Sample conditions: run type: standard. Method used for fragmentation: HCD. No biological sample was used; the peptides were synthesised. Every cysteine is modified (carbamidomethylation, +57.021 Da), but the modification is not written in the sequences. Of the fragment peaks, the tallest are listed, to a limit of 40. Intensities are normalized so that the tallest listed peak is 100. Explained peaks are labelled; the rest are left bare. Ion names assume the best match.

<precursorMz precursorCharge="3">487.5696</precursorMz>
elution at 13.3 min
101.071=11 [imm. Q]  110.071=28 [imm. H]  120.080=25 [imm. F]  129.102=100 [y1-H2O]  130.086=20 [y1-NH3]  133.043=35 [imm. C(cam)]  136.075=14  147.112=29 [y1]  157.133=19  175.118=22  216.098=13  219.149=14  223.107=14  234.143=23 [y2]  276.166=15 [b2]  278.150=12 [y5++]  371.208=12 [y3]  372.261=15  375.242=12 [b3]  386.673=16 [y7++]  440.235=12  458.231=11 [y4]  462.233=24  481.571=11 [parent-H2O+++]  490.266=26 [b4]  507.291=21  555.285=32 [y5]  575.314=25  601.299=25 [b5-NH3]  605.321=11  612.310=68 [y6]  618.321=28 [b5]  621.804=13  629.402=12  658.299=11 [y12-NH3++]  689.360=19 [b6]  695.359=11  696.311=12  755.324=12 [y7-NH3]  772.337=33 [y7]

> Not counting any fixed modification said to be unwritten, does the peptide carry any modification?
No modification to report.

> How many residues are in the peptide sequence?
The peptide is 13 residues long.

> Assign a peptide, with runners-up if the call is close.
KFVDQACGPSHSK
Confidence: near certain, 99%